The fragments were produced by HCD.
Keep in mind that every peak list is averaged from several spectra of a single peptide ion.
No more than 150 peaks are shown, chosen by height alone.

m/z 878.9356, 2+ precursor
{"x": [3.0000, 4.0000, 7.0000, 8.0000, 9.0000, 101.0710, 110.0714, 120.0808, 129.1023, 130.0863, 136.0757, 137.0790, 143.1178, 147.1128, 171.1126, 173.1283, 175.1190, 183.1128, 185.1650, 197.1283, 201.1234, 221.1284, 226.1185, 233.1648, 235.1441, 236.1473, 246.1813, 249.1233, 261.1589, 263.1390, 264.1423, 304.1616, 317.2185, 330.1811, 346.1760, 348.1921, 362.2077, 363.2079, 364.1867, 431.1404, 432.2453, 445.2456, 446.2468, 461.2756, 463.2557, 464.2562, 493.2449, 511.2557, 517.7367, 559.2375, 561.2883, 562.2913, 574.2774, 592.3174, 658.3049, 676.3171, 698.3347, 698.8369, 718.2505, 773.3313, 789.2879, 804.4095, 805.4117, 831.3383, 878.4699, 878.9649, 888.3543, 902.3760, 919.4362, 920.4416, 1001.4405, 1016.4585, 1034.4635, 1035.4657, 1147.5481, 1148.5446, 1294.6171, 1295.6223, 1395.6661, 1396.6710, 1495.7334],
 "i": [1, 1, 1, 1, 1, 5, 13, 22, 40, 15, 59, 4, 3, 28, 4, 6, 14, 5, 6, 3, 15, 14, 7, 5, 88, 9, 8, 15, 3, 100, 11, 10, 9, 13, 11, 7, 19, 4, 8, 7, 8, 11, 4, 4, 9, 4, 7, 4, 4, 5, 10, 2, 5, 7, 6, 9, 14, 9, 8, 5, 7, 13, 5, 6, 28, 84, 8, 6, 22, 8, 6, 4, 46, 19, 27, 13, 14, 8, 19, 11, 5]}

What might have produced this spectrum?
VYVTFLN(deam)DKDEDAVK
Chance of being right: 99%

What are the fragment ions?
* 120.08 = Imm-F
* 129.10 = y1-H2O
* 130.09 = y1-NH3
* 136.08 = Imm-Y
* 137.08 = Imm-Y isotope
* 143.12 = internal AV-CO
* 147.11 = y1
* 171.11 = internal AV
* 173.13 = internal VT-CO
* 183.11 = internal VT-H2O
* 201.12 = internal VT
* 221.13 = internal TF-CO
* 233.16 = internal FL-CO
* 235.14 = a2
* 236.15 = a2 isotope
* 246.18 = y2
* 249.12 = internal TF
* 261.16 = internal FL
* 263.14 = b2
* 264.14 = b2 isotope
* 317.22 = y3
* 330.18 = internal VTF-H2O
* 346.18 = internal YVT-H2O
* 348.19 = internal VTF
* 362.21 = b3
* 363.21 = b3 isotope
* 364.19 = internal YVT
* 431.14 = internal DEDA
* 432.25 = y4
* 445.25 = b4-H2O
* 446.25 = b4-H2O isotope
* 461.28 = internal VTFL
* 463.26 = b4
* 464.26 = b4 isotope
* 511.26 = internal YVTF
* 517.74 = y9^2+
* 561.29 = y5
* 562.29 = y5 isotope
* 574.28 = y10^2+
* 592.32 = b5-H2O
* 658.30 = y6-H2O
* 676.32 = y6
* 698.33 = y12^2+
* 698.84 = y12^2+ isotope
* 804.41 = y7
* 805.41 = y7 isotope
* 919.44 = y8
* 920.44 = y8 isotope
* 1016.46 = y9-H2O
* 1034.46 = y9
* 1035.47 = y9 isotope
* 1147.55 = y10
* 1148.54 = y10 isotope
* 1294.62 = y11
* 1295.62 = y11 isotope
* 1395.67 = y12
* 1396.67 = y12 isotope

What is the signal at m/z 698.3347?
You are looking at y12^2+ at m/z 698.3347, which corresponds to the last 12 residues (TFLNDKDEDAVK), charge 2+.

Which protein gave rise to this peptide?
30S ribosome-binding factor (rbfA, P0A7G2), residues 52 to 66.

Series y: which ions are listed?
y1, y2, y3, y4, y5, y6, y7, y8, y9, y10, y11 and y12.